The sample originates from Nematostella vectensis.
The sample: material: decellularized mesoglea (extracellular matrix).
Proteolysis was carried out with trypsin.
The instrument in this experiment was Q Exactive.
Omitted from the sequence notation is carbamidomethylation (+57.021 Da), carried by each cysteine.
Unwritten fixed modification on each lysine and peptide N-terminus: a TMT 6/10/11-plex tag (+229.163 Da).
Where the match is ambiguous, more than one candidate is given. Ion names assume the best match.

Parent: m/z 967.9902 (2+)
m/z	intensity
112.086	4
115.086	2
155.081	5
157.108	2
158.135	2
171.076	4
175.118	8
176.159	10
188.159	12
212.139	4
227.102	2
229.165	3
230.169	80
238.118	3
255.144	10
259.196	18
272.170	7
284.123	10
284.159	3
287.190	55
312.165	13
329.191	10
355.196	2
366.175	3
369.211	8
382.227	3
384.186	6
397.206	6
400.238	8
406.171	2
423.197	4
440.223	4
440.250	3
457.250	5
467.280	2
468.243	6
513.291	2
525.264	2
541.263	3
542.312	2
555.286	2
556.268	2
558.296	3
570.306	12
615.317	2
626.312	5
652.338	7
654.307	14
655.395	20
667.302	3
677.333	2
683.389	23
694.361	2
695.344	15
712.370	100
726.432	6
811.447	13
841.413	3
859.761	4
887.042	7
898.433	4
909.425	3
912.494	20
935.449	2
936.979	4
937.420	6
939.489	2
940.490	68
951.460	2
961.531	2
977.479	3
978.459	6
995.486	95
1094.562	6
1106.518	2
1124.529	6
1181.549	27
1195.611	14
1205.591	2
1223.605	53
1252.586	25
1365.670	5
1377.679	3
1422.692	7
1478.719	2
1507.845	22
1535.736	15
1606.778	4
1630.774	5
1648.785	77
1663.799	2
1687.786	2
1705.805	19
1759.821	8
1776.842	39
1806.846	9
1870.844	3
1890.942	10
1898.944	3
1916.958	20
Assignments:
- 712.370: y7
- 995.486: y10
- 230.169: whole tag
- 1648.785: y17
- 940.490: b8
- 287.190: b1
- 1223.605: b11
- 1181.549: y12
- 1252.586: y13
- 683.389: b5
- 655.395: a5
- 912.494: a8
- 259.196: a1
- 1535.736: y16
- 695.344: y7-NH3
- 1195.611: a11
- 811.447: b7
- 312.165: y3-NH3
- 570.306: b4
- 255.144: y2-NH3
- 284.123: int P[Oxidation]P[Oxidation]G
- 329.191: y3
- 175.118: y1
- 400.238: b2
- 272.170: y2
- 1422.692: y15
- 978.459: y10-NH3
- 1094.562: b10
- 468.243: int P[Oxidation]P[Oxidation]GLA
- 384.186: int PGTQ
- 1124.529: y11
- 397.206: int P[Oxidation]P[Oxidation]GL
- 457.250: y4
- 1630.774: y17-H2O
- 1365.670: y14
- 155.081: int PG
- 112.086: R-NH3 immonium
- 1606.778: b15
- 440.223: y4-NH3
- 898.433: y9
- 171.076: int P[Oxidation]G
- 841.413: y8
- 382.227: b2-H2O
- 1377.679: b13
- 558.296: y5
- 284.159: int P[Oxidation]GL
- 977.479: y10-H2O
- 157.108: y1-H2O
- 694.361: y7-H2O
- 1205.591: b11-H2O
- 1478.719: b14
- 1663.799: b16
- 542.312: a4
- 525.264: int P[Oxidation]P[Oxidation]GLAG
- 615.317: y6
- 1106.518: y11-H2O
- 227.102: int P[Oxidation]P[Oxidation]
- 355.196: int P[Oxidation]GLA
Proposed sequence: GP[Oxidation]P[Oxidation]GLAGEPGEPGTQGPR - 90%
PTMs: oxidation on P2 and oxidation on P3
Chemical formula: C79[13C]4H132N23[15N]O29
Intensity explained: 77%
Backbone bonds with an ion: 17 of 17
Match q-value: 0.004
Organism: Nematostella vectensis
Precursor neutral mass: 1933.966 Da